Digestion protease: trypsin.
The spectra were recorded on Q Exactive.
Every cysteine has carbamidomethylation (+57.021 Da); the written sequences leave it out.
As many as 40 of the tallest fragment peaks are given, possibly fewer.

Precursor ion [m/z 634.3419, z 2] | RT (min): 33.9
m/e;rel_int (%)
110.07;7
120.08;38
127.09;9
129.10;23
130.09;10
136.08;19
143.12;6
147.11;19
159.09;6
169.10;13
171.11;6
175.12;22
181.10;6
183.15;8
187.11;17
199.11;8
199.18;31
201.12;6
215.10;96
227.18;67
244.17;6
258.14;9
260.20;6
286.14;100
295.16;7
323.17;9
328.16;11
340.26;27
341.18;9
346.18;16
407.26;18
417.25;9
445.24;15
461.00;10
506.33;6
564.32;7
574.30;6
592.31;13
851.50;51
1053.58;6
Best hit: VDAMPTFVFLK
Reliability: 99%
Modifications: none
Cleavages seen: 7 of 10
Residues whose order the peaks leave open: V1-D2, P5-F7
Ion assignments: 120.08 immonium F, 129.10 y1-H2O, 130.09 y1-NH3, 147.11 y1, 171.11 int. PT-CO, 181.10 int. PT-H2O, 187.11 a2, 199.11 int. PT, 215.10 b2, 258.14 a3, 260.20 y2, 286.14 b3, 328.16 int. PTF-H2O, 346.18 int. PTF, 407.26 y3, 417.25 y7-H2O++, 445.24 int. PTFV, 506.33 y4, 592.31 int. PTFVF, 851.50 y7, 1053.58 y9